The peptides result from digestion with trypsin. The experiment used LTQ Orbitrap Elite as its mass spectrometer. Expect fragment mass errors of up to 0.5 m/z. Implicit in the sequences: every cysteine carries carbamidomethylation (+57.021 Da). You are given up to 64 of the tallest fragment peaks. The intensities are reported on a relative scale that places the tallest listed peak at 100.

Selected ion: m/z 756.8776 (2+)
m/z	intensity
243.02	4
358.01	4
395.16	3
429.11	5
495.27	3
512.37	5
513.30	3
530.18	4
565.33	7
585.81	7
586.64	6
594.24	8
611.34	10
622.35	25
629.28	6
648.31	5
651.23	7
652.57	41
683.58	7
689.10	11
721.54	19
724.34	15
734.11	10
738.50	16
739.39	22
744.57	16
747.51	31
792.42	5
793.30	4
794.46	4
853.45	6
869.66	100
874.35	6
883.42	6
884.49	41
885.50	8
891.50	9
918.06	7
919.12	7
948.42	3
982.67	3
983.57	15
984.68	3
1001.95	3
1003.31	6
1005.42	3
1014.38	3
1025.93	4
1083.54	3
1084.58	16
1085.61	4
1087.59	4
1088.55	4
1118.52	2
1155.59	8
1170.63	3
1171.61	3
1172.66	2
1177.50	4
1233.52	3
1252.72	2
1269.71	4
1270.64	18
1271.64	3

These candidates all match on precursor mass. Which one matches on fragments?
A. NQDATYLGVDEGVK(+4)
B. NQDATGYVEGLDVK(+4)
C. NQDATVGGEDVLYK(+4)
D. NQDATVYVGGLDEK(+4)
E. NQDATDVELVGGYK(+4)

D: NQDATVYVGGLDEK(+4). For the b and y ions, the match counts are 8 for A, 8 for B, 10 for C, 20 for D and 10 for E.

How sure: 99%
Matched peaks: b_2 243.02; b_3 358.01; y_3 395.16; b_4 429.11; b_5-18 512.37; b_5 530.18; y_5 565.33; b_6-18 611.34; y_6 622.35; b_6 629.28; y_7 721.54; prec-18(2+) 747.51; b_7 792.42; b_8-17 874.35; y_8 884.49; y_8 M+1 885.50; b_8 891.50; b_9 948.42; y_9 983.57; y_9 M+1 984.68; b_10 1005.42; y_10 1084.58; y_10 M+1 1085.61; b_11 1118.52; y_11 1155.59; b_12 1233.52; y_12-18 1252.72; y_12 1270.64; y_12 M+1 1271.64